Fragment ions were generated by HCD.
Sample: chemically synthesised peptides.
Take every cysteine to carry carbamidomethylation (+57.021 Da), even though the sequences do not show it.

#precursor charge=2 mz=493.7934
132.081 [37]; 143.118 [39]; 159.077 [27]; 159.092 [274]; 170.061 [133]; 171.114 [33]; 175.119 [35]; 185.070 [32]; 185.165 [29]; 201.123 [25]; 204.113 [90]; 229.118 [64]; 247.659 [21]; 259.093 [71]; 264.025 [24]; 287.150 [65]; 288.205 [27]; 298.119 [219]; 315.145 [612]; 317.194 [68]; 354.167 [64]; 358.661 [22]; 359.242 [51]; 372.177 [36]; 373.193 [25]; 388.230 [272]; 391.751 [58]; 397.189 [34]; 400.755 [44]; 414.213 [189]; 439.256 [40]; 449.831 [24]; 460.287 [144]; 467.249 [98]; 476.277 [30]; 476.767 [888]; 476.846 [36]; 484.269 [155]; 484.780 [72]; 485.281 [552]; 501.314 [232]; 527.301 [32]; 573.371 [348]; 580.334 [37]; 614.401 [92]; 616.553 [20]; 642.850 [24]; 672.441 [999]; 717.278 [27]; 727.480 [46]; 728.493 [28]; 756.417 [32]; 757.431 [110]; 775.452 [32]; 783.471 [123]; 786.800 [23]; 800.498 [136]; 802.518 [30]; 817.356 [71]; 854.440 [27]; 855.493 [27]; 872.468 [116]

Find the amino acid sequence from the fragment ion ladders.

At charge 2+, a precursor m/z of 493.7934 gives a neutral mass of 985.572 Da.

y series (read from the C-terminus; start 19.018, water plus a proton):
y1 175.119: +156.101 = R
y2 288.205: +113.086 = L/I
y3 359.242: +71.037 = A
y4 460.287: +101.045 = T
y5 573.371: +113.084 = L/I
y6 672.441: +99.070 = V
y7 800.498: +128.057 = Q
Delta (MH+ - last y): 186.08 = W

The b series is read from the N-terminus and starts from a proton (1.007):
b2 315.145: +314.138 = a gap consistent with Q + W
b3 414.213: +99.068 = V
b4 527.301: +113.088 = L/I

Calculated mass 985.571 Da; matched peptide WQVLTALR. The masses do not tell L from I, so that choice is not read from the ladders.

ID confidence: 99%
Peak assignments: y_6 at 672.441, b_2 at 315.145, precursor-17^2 at 485.281, y_5 at 573.371, imm(W) at 159.092, b_2-17 at 298.119, b_3 at 414.213, y_4 at 460.287, y_7 at 800.498, y_7-17 at 783.471, precursor-18^2 at 484.780, a_2 at 287.150, y_7-18^2 at 391.751, y_3 at 359.242, y_7^2 at 400.755, y_1 at 175.119, b_3-17 at 397.189, b_4 at 527.301, y_2 at 288.205